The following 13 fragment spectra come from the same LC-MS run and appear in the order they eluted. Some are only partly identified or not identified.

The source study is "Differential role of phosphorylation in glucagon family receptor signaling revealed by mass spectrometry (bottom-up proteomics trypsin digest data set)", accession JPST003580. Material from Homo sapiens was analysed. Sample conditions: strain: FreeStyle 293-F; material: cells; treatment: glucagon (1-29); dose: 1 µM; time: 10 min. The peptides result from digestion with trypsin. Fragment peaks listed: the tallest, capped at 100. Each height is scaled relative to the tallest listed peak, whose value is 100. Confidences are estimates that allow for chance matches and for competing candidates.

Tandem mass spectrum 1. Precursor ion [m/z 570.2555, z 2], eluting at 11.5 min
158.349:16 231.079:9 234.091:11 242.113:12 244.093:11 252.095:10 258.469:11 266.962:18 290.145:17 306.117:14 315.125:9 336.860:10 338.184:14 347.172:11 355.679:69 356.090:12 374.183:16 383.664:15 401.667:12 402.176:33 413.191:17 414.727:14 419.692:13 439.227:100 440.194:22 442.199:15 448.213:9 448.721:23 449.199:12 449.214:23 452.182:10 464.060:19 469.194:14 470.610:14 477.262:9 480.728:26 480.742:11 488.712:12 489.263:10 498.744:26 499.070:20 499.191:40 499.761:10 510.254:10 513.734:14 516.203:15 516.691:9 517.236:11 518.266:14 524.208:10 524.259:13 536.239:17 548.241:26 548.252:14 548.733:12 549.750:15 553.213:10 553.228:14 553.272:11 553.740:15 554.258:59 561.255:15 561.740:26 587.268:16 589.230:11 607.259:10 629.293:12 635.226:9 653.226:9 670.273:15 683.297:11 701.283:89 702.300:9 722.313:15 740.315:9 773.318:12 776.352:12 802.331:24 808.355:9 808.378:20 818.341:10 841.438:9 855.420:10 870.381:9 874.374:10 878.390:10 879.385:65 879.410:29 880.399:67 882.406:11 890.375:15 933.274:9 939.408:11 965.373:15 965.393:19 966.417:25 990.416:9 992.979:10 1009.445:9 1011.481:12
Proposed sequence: [+57.0215]-GEADRDTYR (moderate, 70%)
Identified fragments: 244.093 -> b2, 315.125 -> b3, 338.184 -> y2, 347.172 -> y5-NH3(2+), 355.679 -> y5(2+), 401.667 -> b7(2+), 413.191 -> y6(2+), 439.227 -> y3, 440.194 -> y7-NH3(2+), 448.721 -> y7(2+), 536.239 -> y4-H2O, 554.258 -> y4, 561.255 -> prec-H2O(2+), 561.740 -> prec-NH3(2+), 701.283 -> b6, 802.331 -> b7, 808.355 -> y6-NH3, 879.385 -> y7-NH3, 965.393 -> b8

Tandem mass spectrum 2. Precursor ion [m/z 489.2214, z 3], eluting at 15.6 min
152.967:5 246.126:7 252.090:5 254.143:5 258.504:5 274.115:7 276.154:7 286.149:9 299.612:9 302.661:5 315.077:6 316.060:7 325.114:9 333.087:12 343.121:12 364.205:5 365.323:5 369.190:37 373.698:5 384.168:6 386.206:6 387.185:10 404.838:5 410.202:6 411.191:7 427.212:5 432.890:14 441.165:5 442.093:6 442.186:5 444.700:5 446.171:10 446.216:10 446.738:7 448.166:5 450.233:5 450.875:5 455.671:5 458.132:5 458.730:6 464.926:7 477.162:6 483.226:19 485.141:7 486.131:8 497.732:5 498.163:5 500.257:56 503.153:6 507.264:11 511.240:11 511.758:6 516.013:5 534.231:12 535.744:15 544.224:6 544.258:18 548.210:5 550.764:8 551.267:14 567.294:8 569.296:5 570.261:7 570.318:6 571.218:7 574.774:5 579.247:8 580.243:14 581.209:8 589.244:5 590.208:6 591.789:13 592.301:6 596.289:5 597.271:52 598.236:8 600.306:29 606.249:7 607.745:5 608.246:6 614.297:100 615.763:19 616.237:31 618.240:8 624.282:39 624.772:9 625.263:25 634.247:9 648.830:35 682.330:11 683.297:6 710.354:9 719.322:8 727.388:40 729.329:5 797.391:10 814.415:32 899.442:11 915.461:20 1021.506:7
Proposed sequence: LC[+57.0215]GDTSLNNM[+57.0215]QR (weak, 40%)
Identified fragments: 246.126 -> y3(2+), 286.149 -> y2-NH3, 446.171 -> b4, 483.226 -> prec-H2O(3+), 616.237 -> b6-H2O, 634.247 -> b6, 719.322 -> y5, 729.329 -> b7-H2O

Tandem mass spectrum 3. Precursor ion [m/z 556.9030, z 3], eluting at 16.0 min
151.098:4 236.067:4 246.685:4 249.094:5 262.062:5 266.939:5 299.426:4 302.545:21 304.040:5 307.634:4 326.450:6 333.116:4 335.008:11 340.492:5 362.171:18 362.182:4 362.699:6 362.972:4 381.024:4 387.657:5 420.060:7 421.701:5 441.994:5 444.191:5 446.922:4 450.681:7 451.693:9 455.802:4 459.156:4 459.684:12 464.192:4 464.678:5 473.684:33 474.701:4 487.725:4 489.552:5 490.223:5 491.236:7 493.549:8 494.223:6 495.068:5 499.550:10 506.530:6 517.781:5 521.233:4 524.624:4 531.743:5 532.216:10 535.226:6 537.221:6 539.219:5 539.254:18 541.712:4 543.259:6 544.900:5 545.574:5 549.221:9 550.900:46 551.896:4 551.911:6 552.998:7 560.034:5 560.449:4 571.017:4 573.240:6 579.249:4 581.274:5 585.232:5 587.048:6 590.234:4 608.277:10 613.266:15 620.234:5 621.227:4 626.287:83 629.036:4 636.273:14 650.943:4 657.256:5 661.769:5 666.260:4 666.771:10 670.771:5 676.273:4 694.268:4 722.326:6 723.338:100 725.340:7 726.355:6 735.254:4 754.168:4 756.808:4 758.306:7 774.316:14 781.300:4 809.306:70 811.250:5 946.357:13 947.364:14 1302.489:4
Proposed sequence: [+57.0215]-DRDYSDHPSGGSYR (weak, 50%); alternatively D[+57.0215]RDYSDHPSGGSYR (very weak, 10%)
These differ only in where the modification sits.
Identified fragments, taking the likeliest candidate: 362.171 -> y7(2+), 421.701 -> y8-H2O(2+), 444.191 -> b3, 464.678 -> b7-H2O(2+), 473.684 -> b7(2+), 499.550 -> y13(3+), 531.743 -> y10(2+), 539.254 -> y5, 550.900 -> prec-H2O(3+), 585.232 -> b10-H2O(2+), 608.277 -> y6-H2O, 613.266 -> y11(2+), 626.287 -> y6, 657.256 -> b12-H2O(2+), 661.769 -> y12-H2O(2+), 666.260 -> b12(2+), 670.771 -> y12(2+), 676.273 -> b5-H2O, 694.268 -> b5, 723.338 -> y7, 809.306 -> b6, 946.357 -> b7, 947.364 -> b7 13C

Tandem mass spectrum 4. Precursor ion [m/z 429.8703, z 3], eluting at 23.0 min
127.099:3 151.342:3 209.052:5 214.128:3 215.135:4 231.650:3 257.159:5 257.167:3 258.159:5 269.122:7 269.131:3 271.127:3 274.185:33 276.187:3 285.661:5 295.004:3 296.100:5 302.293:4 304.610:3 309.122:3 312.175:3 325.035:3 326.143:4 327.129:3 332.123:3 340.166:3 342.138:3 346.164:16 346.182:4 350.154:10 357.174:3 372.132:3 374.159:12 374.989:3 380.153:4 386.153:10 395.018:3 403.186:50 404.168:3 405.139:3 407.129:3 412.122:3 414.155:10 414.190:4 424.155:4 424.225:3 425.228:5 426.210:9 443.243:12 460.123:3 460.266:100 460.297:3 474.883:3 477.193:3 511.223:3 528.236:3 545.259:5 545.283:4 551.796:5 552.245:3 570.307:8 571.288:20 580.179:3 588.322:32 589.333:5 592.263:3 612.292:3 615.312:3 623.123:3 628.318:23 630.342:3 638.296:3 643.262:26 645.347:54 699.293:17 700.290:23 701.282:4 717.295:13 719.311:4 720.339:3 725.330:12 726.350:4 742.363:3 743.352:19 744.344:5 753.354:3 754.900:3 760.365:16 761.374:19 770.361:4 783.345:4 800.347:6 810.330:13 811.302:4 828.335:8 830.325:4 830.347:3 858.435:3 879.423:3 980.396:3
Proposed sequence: [+57.0215]-RC[+57.0215]GPDGQWVR (strong, 90%)
Identified fragments: 214.128 -> b1, 257.159 -> y2-NH3, 274.185 -> y2, 327.129 -> GPDG internal, 342.138 -> b6-NH3(2+), 346.164 -> a2, 374.159 -> b2, 403.186 -> a3, 414.155 -> b3-NH3, 443.243 -> y3-NH3, 460.266 -> y3, 528.236 -> b4, 571.288 -> y4-NH3, 588.322 -> y4, 628.318 -> y5-NH3, 643.262 -> b5, 645.347 -> y5, 700.290 -> b6, 742.363 -> y6-H2O, 743.352 -> y6-NH3, 760.365 -> y6, 800.347 -> a7, 810.330 -> b7-H2O, 811.302 -> b7-NH3, 828.335 -> b7

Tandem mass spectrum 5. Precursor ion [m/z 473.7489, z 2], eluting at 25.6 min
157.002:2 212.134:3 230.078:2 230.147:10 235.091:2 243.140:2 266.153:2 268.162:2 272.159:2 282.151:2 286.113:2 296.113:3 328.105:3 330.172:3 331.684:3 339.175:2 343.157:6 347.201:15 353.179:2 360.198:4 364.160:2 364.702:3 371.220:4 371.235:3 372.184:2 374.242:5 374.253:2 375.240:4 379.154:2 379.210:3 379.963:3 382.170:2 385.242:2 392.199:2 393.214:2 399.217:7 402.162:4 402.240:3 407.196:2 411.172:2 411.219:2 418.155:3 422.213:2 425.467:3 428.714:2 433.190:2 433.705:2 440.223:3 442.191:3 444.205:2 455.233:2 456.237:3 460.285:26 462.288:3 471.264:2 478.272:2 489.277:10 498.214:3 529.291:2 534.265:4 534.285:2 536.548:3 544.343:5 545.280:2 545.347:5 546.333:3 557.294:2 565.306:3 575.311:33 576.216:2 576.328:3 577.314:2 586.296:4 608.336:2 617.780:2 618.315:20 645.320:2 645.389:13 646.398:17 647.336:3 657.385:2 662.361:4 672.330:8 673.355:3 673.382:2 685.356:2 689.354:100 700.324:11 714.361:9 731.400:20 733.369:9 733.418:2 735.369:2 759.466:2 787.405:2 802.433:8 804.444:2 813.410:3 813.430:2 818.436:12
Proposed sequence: unknown

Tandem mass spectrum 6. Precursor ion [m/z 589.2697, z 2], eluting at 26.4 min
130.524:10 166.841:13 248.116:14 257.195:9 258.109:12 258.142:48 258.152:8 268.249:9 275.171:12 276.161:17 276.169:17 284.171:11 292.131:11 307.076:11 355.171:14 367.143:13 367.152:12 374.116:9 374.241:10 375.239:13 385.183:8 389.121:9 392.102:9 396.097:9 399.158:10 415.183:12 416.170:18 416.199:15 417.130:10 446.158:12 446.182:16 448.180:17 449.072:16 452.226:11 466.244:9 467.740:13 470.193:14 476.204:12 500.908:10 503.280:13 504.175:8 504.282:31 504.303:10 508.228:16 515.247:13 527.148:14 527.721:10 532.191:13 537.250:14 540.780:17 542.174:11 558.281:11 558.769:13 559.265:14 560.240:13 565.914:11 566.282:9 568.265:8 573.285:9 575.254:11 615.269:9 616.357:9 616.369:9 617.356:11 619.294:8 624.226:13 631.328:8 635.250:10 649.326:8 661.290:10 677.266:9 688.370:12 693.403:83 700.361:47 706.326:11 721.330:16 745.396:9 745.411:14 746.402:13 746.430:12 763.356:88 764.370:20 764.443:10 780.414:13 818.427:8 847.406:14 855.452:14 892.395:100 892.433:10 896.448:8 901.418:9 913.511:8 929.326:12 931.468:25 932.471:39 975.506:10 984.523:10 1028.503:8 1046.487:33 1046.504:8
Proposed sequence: MDGEEIEVQK (strong, 90%)
Identified fragments: 258.142 -> y2-NH3, 275.171 -> y2, 374.241 -> y3, 466.244 -> y8(2+), 503.280 -> y4, 515.247 -> y9-NH3(2+), 616.369 -> y5, 745.411 -> y6, 931.468 -> y8, 1028.503 -> y9-H2O, 1046.504 -> y9

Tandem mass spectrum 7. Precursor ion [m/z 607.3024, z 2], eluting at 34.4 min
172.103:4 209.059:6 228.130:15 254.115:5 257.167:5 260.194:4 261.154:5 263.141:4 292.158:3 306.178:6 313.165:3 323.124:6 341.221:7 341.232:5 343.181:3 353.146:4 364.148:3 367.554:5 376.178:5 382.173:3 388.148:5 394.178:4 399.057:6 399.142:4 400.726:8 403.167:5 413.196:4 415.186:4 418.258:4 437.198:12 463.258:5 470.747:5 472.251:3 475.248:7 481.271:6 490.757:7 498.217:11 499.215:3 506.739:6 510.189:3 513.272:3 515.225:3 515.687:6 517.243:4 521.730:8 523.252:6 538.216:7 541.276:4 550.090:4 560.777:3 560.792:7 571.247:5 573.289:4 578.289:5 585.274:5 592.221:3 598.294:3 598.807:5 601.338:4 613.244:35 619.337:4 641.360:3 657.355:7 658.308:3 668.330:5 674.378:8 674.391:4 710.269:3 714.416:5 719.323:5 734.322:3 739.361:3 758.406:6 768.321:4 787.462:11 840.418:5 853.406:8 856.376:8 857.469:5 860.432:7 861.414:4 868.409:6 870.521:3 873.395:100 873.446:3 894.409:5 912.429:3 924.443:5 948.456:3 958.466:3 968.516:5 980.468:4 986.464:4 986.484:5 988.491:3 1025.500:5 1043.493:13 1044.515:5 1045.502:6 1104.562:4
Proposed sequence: none found

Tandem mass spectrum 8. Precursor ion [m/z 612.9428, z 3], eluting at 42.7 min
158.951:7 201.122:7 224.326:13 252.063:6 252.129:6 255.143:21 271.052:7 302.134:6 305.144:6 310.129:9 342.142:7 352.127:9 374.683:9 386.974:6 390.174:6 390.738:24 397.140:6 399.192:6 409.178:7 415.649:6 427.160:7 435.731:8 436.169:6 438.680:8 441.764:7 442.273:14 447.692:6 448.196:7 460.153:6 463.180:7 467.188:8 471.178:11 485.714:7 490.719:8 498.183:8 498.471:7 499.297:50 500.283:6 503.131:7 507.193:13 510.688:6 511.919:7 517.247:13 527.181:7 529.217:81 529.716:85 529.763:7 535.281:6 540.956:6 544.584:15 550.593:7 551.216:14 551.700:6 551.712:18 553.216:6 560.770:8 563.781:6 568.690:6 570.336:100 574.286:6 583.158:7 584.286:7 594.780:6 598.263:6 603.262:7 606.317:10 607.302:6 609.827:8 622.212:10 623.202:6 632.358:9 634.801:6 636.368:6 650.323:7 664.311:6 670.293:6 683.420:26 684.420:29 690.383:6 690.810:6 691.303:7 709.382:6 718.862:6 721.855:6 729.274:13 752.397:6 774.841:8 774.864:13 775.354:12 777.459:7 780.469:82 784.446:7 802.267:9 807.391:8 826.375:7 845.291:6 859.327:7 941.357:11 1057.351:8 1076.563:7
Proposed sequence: GGGSQDSS[+79.9663]AETPLAGGLPR (very weak, 25%); alternatively GGGS[+79.9663]QDSSAETPLAGGLPR (very weak, 20%); alternatively GGGSQDSSAET[+79.9663]PLAGGLPR (very weak, 20%); alternatively GGGSQDS[+79.9663]SAETPLAGGLPR (very weak, 20%)
These differ only in where the modification sits.
Identified fragments, taking the likeliest candidate: 255.143 -> y2-NH3, 302.134 -> AET internal, 390.738 -> y8(2+), 442.273 -> y4, 499.297 -> y5, 570.336 -> y6, 683.420 -> y7, 729.274 -> b9-H3PO4, 780.469 -> y8, 1057.351 -> b11

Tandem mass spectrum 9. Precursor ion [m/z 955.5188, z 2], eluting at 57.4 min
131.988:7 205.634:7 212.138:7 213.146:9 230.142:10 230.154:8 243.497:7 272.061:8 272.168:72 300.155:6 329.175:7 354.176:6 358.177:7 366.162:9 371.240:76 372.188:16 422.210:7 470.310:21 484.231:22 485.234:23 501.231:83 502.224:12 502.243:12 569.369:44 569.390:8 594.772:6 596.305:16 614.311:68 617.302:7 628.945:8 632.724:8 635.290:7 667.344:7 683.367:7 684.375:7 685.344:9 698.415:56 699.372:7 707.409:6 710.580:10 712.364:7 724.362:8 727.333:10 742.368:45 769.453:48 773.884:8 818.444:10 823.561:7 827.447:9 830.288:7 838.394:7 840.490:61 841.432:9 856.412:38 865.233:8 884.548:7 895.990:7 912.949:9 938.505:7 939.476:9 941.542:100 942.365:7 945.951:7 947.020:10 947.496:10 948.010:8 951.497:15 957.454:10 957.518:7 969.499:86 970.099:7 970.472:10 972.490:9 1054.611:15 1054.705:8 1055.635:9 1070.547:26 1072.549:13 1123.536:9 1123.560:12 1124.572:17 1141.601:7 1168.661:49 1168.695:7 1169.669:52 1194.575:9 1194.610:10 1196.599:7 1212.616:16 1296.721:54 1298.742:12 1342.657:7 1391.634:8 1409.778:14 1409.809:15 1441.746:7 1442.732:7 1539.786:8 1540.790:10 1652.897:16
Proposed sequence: [+57.0215]-TVNELQNLTAAEVVVPR (moderate, 70%)
Identified fragments: 230.154 -> a2, 272.168 -> y2, 300.155 -> AEV internal, 354.176 -> b3-H2O, 371.240 -> y3, 372.188 -> b3, 470.310 -> y4, 485.234 -> NELQ internal, 501.231 -> b4, 569.369 -> y5, 596.305 -> b5-H2O, 614.311 -> b5, 698.415 -> y6, 724.362 -> b6-H2O, 742.368 -> b6, 769.453 -> y7, 818.444 -> y15-NH3(2+), 838.394 -> b7-H2O, 840.490 -> y8, 856.412 -> b7, 941.542 -> y9, 947.020 -> prec-NH3(2+), 951.497 -> b8-H2O, 969.499 -> b8, 1054.611 -> y10, 1070.547 -> b9, 1123.560 -> b10-H2O, 1124.572 -> b10-NH3, 1141.601 -> b10, 1168.661 -> y11, 1169.669 -> y11 13C, 1194.610 -> b11-H2O, 1212.616 -> b11, 1296.721 -> y12, 1409.809 -> y13, 1539.786 -> b14, 1540.790 -> b14 13C, 1652.897 -> y15

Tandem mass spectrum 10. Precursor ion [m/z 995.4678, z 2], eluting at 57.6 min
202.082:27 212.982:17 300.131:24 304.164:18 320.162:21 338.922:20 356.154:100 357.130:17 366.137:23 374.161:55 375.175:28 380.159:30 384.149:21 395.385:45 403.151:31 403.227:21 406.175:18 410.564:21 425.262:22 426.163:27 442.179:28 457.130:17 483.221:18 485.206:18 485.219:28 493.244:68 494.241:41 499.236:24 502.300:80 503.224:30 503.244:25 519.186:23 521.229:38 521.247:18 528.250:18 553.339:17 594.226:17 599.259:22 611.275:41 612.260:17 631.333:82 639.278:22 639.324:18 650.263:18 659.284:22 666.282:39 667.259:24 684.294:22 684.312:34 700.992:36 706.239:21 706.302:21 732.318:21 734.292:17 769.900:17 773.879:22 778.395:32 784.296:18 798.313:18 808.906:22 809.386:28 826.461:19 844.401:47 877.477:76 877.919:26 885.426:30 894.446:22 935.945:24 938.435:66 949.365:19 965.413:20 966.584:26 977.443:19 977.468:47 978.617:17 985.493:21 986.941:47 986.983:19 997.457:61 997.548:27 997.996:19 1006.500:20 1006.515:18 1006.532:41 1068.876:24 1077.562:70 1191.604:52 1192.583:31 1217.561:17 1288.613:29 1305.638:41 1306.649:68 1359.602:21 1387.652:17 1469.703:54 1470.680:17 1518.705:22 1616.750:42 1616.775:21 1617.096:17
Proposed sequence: NSTAFYNNAEVFEVVER picked at isotope +1 (weak, 50%); alternatively NSTAFYNN[+0.9840]AEVFEVVER (very weak, 10%); alternatively NSTAFYN[+0.9840]NAEVFEVVER (very weak, 5%)
Identified fragments, taking the likeliest candidate: 202.082 -> b2, 300.131 -> NNA internal, 304.164 -> y2, 356.154 -> b4-H2O, 374.161 -> b4, 403.227 -> y3, 483.221 -> TAFY internal, 502.300 -> y4, 503.224 -> b5-H2O, 521.229 -> b5, 631.333 -> y5, 666.282 -> b6-H2O, 667.259 -> b6-NH3, 684.294 -> b6, 778.395 -> y6, 877.477 -> y7, 885.426 -> y15-H2O(2+), 894.446 -> y15(2+), 965.413 -> b9-H2O, 1006.515 -> y8, 1077.562 -> y9, 1191.604 -> y10, 1288.613 -> y11-NH3, 1305.638 -> y11, 1306.649 -> y11 13C

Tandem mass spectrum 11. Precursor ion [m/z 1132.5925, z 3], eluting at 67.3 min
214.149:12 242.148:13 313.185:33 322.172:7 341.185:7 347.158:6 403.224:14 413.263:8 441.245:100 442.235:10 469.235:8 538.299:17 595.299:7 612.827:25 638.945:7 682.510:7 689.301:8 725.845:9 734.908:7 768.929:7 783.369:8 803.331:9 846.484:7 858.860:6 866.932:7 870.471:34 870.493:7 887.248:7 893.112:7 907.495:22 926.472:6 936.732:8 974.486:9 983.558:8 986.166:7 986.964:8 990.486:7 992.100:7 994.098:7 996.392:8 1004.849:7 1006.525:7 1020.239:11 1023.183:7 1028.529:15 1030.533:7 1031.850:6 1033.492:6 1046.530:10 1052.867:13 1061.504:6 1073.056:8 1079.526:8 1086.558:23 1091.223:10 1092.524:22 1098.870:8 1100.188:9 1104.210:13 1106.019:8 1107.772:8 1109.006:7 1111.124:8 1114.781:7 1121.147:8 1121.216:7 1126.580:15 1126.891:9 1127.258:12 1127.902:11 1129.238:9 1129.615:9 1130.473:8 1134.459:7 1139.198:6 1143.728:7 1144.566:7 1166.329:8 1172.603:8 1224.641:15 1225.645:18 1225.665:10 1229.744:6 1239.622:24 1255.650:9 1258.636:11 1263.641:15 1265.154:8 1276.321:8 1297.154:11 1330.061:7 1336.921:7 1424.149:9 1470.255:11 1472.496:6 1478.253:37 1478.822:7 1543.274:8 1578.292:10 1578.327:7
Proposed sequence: [+57.0215]-AIAQPGPILPSHLNSFIDENPSGLPIGEALDR (weak, 40%)
Identified fragments: 242.148 -> b2, 313.185 -> b3, 403.224 -> y3, 441.245 -> b4, 538.299 -> b5, 612.827 -> y12(2+), 725.845 -> y14-NH3(2+), 783.369 -> y15-NH3(2+), 870.471 -> y8, 907.495 -> b17(2+), 983.558 -> y9, 1028.529 -> y29(3+), 1086.558 -> b20(2+), 1126.580 -> prec-H2O(3+), 1126.891 -> prec-NH3(3+), 1224.641 -> y12, 1225.645 -> y12 13C, 1239.622 -> y23(2+), 1263.641 -> b24(2+), 1478.253 -> y28(2+)

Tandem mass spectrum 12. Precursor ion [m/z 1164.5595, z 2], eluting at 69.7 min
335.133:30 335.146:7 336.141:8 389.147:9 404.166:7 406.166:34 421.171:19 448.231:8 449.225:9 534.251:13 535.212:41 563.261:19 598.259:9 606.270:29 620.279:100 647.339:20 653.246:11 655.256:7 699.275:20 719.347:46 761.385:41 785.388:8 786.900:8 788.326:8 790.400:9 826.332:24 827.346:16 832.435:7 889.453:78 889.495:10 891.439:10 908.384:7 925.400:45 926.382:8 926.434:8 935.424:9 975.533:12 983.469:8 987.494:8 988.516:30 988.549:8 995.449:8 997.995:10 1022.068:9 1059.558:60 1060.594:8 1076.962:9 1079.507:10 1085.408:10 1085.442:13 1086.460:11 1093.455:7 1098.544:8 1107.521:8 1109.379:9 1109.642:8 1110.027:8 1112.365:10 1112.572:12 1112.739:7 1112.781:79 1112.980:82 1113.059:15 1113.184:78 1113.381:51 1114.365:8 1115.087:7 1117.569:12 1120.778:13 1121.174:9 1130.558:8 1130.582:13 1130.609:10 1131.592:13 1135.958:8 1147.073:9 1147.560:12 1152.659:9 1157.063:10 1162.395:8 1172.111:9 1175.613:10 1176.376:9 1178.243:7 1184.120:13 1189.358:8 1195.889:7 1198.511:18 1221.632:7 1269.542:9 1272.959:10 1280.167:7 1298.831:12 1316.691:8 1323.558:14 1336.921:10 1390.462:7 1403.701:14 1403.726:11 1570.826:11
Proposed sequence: [+57.0215]-NYAEYQVC[+57.0215]LAAVGLVGDLC[+57.0215]R (moderate, 75%)
Identified fragments: 335.133 -> b2, 335.146 -> y2, 389.147 -> b3-NH3, 406.166 -> b3, 421.171 -> EYQ internal, 448.231 -> y3, 535.212 -> b4, 563.261 -> y4, 620.279 -> y5, 719.347 -> y6, 826.332 -> b6, 832.435 -> y7, 889.453 -> y8, 908.384 -> b7-NH3, 925.400 -> b7, 988.516 -> y9, 1059.558 -> y10, 1085.442 -> b8, 1112.572 -> y11-H2O, 1130.609 -> y11, 1198.511 -> b9, 1269.542 -> b10, 1323.558 -> b11-NH3, 1403.701 -> y13

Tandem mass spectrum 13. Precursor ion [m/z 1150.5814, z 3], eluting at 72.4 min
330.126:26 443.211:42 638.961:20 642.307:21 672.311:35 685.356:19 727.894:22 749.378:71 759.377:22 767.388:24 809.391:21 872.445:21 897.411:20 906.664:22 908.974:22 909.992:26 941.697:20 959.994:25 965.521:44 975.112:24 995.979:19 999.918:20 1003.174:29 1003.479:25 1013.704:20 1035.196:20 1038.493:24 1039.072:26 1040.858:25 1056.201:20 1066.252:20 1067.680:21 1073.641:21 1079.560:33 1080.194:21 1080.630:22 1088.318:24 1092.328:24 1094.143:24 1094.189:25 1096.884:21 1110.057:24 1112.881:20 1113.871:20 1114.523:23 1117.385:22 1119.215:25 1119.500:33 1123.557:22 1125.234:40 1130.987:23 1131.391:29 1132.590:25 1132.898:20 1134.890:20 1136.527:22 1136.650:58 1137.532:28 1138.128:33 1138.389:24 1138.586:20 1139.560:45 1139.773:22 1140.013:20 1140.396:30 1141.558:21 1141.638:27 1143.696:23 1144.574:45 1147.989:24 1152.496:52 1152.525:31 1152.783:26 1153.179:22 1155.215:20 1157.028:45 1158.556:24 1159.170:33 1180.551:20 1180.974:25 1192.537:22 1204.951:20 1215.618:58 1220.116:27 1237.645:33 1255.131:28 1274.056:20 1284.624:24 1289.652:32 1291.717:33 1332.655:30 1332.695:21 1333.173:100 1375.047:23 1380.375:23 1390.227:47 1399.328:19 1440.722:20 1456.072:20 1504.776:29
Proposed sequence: no confident match